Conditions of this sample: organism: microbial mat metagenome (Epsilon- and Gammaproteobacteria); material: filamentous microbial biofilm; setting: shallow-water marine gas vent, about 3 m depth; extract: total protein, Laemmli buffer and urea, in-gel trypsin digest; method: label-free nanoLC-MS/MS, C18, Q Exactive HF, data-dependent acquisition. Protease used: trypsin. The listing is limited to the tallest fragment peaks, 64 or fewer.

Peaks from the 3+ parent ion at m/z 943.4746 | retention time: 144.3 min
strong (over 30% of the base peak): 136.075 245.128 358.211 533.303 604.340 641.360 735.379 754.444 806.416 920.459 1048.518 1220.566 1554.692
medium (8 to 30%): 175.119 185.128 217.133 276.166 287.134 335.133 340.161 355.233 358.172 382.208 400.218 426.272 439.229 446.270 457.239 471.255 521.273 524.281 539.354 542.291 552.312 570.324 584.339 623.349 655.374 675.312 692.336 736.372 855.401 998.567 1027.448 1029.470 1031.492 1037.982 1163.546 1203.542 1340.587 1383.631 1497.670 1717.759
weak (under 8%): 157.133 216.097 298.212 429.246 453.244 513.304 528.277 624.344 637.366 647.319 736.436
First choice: LAISQAAVPFIYGNYGDQNAMASGITR
Conf.: firm
Error: +2.0 ppm | Matched intensity: 77% | Backbone bonds with an ion: 22 of 26 | Neutral mass: 2827.402 Da
Annotation: 175.119: y1, 276.166: y2, 446.270: y4, 533.303: y5, 604.340: y6, 735.379: y7, 806.416: y8, 920.459: y9, 1048.518: y10, 1163.546: y11, 1220.566: y12, 1383.631: y13, 1497.670: y14, 1554.692: y15, 1717.759: y16, 1037.982: y19^2, 185.128: b2, 298.212: b3, 513.304: b5, 584.339: b6, 655.374: b7, 754.444: b8, 998.567: b10, 429.246: y4-NH3, 1031.492: y10-NH3, 1203.542: y12-NH3, 1029.470: y19-NH3^2, 637.366: b7-H2O, 736.436: b8-H2O, 157.133: a2, 216.097: int. SQ, 217.133: int. PF-CO, 245.128: int. PF, 287.134: int. SQA, 335.133: int. YGN, 358.172: int. SQAA, 358.211: int. PFI, 400.218: int. AISQ, 521.273: int. PFIY, 692.336: int. PFIYGN, 136.075: imm. Y